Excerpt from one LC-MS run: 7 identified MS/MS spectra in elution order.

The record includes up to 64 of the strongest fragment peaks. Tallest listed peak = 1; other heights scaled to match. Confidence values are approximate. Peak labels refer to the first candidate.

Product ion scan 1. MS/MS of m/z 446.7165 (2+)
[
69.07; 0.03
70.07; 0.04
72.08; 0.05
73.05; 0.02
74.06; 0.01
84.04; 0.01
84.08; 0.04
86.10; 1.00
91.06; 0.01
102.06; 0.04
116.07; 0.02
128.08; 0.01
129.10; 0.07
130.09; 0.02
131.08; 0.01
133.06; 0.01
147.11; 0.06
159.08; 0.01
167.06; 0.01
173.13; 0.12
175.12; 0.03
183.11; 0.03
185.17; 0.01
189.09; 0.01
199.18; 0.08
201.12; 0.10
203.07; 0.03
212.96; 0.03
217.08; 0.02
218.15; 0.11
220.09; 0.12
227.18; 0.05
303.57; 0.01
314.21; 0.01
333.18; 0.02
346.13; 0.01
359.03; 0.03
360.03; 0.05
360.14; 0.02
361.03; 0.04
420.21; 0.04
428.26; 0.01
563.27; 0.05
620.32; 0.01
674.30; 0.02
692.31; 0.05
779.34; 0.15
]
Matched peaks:
- y1, 147.11
- y2, 218.15
- y3, 333.18
- y4, 420.21
- y5, 563.27
- y6, 692.31
- y7, 779.34
- b2, 201.12
- y1-18, 129.10
- y1-17, 130.09
- y6-18, 674.30
- b2-18, 183.11
- a2, 173.13
- internal SE-28, 189.09
- internal SD, 203.07
- internal SE, 217.08
- internal E(me)SD, 346.13
- internal SEE(me), 360.14
- imm(E-18), 84.04
- imm(K-17), 84.08
- imm(L/I), 86.10
- imm(E), 102.06
Possible identities:
  ISEE(me)SDAK 0.90

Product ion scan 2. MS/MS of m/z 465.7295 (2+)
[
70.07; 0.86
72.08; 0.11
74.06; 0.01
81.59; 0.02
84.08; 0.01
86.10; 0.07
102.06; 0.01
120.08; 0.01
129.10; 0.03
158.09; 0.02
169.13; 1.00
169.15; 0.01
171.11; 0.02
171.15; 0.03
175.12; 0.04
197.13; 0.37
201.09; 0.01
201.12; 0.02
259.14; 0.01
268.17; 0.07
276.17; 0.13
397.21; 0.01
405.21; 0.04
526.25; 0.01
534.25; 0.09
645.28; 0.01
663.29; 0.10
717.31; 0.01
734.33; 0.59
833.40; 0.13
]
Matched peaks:
- y1, 175.12
- y2, 276.17
- y3, 405.21
- y4, 534.25
- y5, 663.29
- y6, 734.33
- y7, 833.40
- b2, 197.13
- b3, 268.17
- b4, 397.21
- b5, 526.25
- y1-17, 158.09
- y2-17, 259.14
- y5-18, 645.28
- y6-17, 717.31
- a2, 169.13
- internal VA, 171.11
- internal AE, 201.09
- imm(P), 70.07
- imm(V), 72.08
- imm(T), 74.06
- imm(E), 102.06
Possible identities:
  PVAEEETR 0.99

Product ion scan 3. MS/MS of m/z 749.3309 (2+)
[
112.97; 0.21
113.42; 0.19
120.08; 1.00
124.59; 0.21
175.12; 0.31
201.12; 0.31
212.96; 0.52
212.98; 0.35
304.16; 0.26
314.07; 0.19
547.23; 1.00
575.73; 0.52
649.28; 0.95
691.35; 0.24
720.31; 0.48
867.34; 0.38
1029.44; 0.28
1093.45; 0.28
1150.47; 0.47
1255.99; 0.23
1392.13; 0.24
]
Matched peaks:
- y1, 175.12
- y2, 304.16
- y5, 649.28
- y6, 720.31
- y7, 867.34
- y9, 1093.45
- y9(2+), 547.23
- y10, 1150.47
- y10(2+), 575.73
- b2, 201.12
- imm(F), 120.08
Possible identities:
  ISFGPEM(ox)ASEEER 0.98

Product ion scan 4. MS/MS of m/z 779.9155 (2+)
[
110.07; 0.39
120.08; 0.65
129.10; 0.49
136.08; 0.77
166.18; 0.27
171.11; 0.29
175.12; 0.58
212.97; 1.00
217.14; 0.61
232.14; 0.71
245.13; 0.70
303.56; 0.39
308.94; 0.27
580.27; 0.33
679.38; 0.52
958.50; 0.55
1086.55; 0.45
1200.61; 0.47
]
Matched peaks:
- y1, 175.12
- y2, 232.14
- y8, 958.50
- y9, 1086.55
- y10, 1200.61
- b2, 245.13
- a2, 217.14
- imm(H), 110.07
- imm(F), 120.08
Possible identities:
  MLINQHTLLFDGR via the M+1 peak 0.99

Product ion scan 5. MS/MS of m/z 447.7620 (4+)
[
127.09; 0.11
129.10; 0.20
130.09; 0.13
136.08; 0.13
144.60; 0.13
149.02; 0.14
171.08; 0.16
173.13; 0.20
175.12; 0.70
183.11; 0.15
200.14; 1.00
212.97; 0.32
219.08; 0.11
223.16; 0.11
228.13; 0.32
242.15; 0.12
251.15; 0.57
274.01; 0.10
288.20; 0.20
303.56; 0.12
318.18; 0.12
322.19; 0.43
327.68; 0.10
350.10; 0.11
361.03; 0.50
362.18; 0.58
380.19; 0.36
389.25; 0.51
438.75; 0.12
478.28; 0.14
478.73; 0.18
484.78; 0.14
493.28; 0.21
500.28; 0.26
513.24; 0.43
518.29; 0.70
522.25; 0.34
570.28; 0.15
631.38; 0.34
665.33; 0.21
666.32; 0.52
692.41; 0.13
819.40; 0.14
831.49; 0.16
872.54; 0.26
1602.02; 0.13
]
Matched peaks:
- y1, 175.12
- y2, 288.20
- y2(2+), 144.60
- y3, 389.25
- y4, 518.29
- y5, 631.38
- b4(2+), 242.15
- y4-18, 500.28
Possible identities:
  KPKENNFKAVLETIR via the M+1 peak 0.90

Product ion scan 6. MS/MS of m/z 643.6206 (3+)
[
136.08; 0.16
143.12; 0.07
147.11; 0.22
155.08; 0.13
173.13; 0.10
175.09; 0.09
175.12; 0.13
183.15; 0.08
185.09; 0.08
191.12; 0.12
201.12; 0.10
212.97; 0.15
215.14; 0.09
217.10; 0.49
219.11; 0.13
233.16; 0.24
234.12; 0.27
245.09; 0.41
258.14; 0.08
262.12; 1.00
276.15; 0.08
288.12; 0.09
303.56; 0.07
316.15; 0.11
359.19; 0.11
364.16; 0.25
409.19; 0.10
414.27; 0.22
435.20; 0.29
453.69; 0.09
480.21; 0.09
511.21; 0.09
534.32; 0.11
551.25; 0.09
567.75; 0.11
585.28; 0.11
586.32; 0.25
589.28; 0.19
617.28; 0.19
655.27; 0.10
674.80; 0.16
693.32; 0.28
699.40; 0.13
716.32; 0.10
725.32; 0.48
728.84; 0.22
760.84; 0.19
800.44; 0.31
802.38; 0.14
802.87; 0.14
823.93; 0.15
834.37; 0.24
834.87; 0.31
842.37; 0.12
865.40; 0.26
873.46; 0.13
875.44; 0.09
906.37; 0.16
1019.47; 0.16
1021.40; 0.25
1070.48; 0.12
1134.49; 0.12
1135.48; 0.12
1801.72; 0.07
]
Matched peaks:
- y1, 147.11
- y2, 276.15
- y4, 480.21
- y5, 551.25
- y7, 906.37
- y7(2+), 453.69
- y8, 1021.40
- y8(2+), 511.21
- y9, 1134.49
- y9(2+), 567.75
- y10(2+), 617.28
- y11(2+), 674.80
- y13(2+), 760.84
- y14(2+), 834.37
- b2, 262.12
- b3, 409.19
- b12(2+), 725.32
- y2-18, 258.14
- y3-64, 359.19
- y10-64(2+), 585.28
- y13-64(2+), 728.84
- y14-64(2+), 802.38
- b2-17, 245.09
- b12-18(2+), 716.32
- a2, 234.12
- internal ATD, 288.12
- internal TDV, 316.15
- y14(2+) M+1, 834.87
- y9 M+1, 1135.48
Possible identities:
  FNFATDVIDHW(diox)AGM(ox)EK 0.90

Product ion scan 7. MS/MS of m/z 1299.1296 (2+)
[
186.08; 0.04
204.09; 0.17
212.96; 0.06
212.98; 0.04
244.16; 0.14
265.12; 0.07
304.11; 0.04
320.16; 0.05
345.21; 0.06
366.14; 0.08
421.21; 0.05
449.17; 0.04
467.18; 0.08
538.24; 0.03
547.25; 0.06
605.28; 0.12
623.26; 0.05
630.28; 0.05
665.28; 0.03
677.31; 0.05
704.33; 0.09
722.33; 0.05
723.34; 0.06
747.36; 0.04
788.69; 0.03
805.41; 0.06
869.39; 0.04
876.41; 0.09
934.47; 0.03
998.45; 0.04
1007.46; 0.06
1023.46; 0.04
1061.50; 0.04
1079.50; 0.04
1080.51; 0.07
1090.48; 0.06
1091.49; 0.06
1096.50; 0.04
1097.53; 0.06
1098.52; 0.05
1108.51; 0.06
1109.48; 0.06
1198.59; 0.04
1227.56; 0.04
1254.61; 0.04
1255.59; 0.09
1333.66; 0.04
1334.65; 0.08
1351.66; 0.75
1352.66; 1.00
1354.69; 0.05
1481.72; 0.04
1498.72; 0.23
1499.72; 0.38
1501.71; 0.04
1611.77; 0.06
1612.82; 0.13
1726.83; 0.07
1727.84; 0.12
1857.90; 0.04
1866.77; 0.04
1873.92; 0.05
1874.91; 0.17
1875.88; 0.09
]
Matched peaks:
- y2, 244.16
- y3, 345.21
- y5, 605.28
- y7, 805.41
- y11, 1254.61
- y12, 1351.66
- y13, 1498.72
- y15, 1726.83
- y16, 1873.92
- b3, 320.16
- b4, 421.21
- b6, 623.26
- b7, 722.33
- b8, 869.39
- b10, 1097.53
- b14, 1499.72
- y12-18, 1333.66
- y12-17, 1334.65
- b7-18, 704.33
- b10-18, 1079.50
- b14-18, 1481.72
- internal YT, 265.12
- internal TSD, 304.11
- internal YTSD, 467.18
- internal PGTYQ, 547.25
- b10-18 M+1, 1080.51
- y12 M+1, 1352.66
- y15 M+1, 1727.84
- y16 M+1, 1874.91
Possible identities:
  GVYTSDVFDLFPGTYQTVEMTPK via the M+2 peak 0.99

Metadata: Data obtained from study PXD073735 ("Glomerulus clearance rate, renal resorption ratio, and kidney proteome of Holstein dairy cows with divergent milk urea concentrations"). Sample: Bos taurus. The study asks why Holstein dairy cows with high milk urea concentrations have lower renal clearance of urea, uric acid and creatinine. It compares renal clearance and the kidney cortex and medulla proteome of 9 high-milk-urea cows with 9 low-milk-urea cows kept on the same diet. Sample conditions: strain: German Holstein; material: kidney cortex and medulla; medium: total mixed ration, 15% crude protein. The digestion used trypsin. Data acquired on Q Exactive HF.